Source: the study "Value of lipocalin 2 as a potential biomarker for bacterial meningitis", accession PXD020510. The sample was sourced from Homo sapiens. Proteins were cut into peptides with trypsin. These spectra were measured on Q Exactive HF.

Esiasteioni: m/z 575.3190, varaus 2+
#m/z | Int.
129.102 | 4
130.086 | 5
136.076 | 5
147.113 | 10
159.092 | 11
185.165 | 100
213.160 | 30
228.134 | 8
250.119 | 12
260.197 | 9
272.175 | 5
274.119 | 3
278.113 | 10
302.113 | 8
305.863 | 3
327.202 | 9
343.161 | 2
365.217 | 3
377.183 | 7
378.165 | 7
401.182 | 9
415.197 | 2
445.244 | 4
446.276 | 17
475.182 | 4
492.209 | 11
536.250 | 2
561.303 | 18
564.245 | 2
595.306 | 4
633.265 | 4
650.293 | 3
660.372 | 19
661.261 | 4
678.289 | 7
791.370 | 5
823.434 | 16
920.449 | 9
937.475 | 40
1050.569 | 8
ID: VLNYVDWIK (99%)
Molecular formula: C56H84N12O14
Calculated mass: 1148.6230 Da
Matched intensity: 89%
Backbone bonds with an ion: 8 of 8
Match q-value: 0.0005
Protein match: Complement C1r subcomponent (C1R, P00736)
Location: 690-698
Measured neutral mass: 1148.623 Da
Order not fixed by the main ion series: none
Matched peaks:
- 185.165: a2
- 937.475: y7
- 213.160: b2
- 660.372: y5
- 561.303: y4
- 446.276: y3
- 823.434: y6
- 250.119: internal NY-CO
- 492.209: internal NYVD
- 159.092: Imm-W
- 278.113: internal NY
- 147.113: y1
- 260.197: y2
- 327.202: b3
- 920.449: y7-NH3
- 401.182: internal VDW
- 228.134: internal LN
- 1050.569: y8
- 302.113: internal DW
- 377.183: internal NYV
- 378.165: internal YVD
- 136.076: Imm-Y
- 130.086: y1-NH3
- 129.102: y1-H2O
- 274.119: internal DW-CO
- 564.245: internal YVDW
- 415.197: internal DWI